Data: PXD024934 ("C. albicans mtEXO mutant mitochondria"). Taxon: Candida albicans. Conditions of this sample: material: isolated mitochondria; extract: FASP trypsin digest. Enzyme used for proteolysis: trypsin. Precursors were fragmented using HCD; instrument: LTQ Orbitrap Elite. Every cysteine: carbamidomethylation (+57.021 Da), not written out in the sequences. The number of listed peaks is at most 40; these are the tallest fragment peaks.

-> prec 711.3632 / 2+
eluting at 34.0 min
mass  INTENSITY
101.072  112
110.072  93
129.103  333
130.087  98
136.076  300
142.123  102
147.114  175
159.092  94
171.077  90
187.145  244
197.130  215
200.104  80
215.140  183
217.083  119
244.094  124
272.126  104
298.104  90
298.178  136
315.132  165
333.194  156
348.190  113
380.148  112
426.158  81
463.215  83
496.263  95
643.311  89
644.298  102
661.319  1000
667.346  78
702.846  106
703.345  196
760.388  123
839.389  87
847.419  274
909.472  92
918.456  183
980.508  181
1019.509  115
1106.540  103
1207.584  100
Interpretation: ITTSTASVPTDSNK (near certain, 99%)
Modified residues: none
Calculated monoisotopic mass: 1420.7046 Da
Error: +5.1 ppm
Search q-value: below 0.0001
Annotated peaks:
ion	m/z
y1-H2O	129.10
y1-NH3	130.09
y1	147.11
a2	187.15
b2-H2O	197.13
b2	215.14
int. TD	217.08
b3-H2O	298.18
y3	348.19
y4	463.22
y6-H2O	643.31
y6-NH3	644.30
y6	661.32
precursor-NH3²⁺	702.85
y7	760.39
y8	847.42
y9	918.46
y10	1019.51
y11	1106.54
y12	1207.58
Likely also present: QDAQAEIDNYKK, 2+, precursor 711.85. Ions: b2 244.09, b3 315.13, y5 667.35, y7 909.47, y8 980.51